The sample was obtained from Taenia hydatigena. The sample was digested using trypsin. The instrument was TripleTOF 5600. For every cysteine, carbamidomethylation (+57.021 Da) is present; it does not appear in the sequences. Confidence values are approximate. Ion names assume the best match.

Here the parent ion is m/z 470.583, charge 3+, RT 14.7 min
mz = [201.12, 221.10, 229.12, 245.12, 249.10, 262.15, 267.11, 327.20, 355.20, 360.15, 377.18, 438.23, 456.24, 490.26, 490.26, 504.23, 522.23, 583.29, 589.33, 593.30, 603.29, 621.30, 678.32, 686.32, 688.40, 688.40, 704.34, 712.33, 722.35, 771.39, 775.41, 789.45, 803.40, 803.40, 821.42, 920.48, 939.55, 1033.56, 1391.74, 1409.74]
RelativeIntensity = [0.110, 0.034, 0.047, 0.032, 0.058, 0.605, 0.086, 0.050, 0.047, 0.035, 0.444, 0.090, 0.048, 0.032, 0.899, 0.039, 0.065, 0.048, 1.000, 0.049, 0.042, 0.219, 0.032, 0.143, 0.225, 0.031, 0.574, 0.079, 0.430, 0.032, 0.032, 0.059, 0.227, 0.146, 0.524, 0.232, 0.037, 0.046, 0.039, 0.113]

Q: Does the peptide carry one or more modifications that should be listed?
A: No modification to report.

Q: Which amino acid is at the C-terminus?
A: Arginine, R.

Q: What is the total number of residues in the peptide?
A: 13 residues.

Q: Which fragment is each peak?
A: 262.15 [y2] | 377.18 [y3] | 490.26 [y4] | 589.33 [y5] | 688.40 [y6] | 789.45 [y7] | 267.11 [b2] | 522.23 [b5] | 621.30 [b6] | 722.35 [b7] | 821.42 [b8] | 920.48 [b9] | 1033.56 [b10] | 245.12 [y2-NH3] | 360.15 [y3-NH3] | 249.10 [b2-H2O] | 504.23 [b5-H2O] | 603.29 [b6-H2O] | 704.34 [b7-H2O] | 803.40 [b8-H2O] | 593.30 [a6] | 1409.74 [prec] | 201.12 [internal-VT] | 229.12 [internal-LD] | 355.20 [internal-PTGV] | 456.24 [internal-PTGVT]

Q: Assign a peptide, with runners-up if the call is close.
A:
1. EHPTGVTVVLDSR, 0.99

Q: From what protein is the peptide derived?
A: Synaptic vesicle membrane protein VAT-1 homolog-like (TcWFU_007601, A0ABR4Q459, Taenia crassiceps), residues 321 to 333 (other genes whose proteins hold it: 1).

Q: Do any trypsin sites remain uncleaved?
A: No missed cleavages.

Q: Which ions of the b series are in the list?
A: b2, b5, b6, b7, b8, b9 and b10.